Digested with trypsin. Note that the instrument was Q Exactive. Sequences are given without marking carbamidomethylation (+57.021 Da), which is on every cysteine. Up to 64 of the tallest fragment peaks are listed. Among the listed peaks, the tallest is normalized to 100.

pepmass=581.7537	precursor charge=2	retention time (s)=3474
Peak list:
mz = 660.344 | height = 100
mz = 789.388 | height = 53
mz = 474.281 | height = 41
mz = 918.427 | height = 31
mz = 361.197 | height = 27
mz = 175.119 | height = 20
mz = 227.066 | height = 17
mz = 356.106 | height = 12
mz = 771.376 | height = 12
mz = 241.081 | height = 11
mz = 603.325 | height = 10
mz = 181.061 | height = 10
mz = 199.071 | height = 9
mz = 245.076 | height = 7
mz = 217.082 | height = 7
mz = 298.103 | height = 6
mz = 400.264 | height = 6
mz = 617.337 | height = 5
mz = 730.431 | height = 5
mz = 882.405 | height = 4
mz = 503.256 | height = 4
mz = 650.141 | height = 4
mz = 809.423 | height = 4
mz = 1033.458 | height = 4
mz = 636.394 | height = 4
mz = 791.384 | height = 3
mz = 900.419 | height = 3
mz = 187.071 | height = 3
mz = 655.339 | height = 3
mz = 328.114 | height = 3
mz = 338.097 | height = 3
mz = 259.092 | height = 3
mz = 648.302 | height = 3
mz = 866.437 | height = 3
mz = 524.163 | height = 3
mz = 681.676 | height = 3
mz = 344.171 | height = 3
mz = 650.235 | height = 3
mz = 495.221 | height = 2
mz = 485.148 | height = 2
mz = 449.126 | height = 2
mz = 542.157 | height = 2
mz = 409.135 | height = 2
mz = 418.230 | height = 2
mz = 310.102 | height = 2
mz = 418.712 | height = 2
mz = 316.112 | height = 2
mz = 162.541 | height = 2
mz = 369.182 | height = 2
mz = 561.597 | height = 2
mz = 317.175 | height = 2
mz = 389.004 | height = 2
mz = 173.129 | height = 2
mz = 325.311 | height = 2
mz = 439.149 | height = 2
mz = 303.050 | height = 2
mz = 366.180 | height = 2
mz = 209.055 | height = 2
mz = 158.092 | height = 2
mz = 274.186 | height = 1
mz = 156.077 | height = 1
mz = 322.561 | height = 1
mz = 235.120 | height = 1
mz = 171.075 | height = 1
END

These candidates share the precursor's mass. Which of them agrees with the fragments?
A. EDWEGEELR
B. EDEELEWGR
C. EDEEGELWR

C. Matches (b and y ions) = 4 for A, 6 for B and 9 for C.

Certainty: 99%
Assigned peaks: 158.09 (y1-NH3); 175.12 (y1); 187.07 (internal EG); 217.08 (a2); 227.07 (b2-H2O); 241.08 (internal EE-H2O); 245.08 (b2); 259.09 (internal EE); 298.10 (internal EEG-H2O); 316.11 (internal EEG); 344.17 (y2-NH3); 356.11 (b3-H2O); 361.20 (y2); 474.28 (y3); 485.15 (b4-H2O); 603.33 (y4); 660.34 (y5); 771.38 (y6-H2O); 789.39 (y6); 900.42 (y7-H2O); 918.43 (y7); 1033.46 (y8)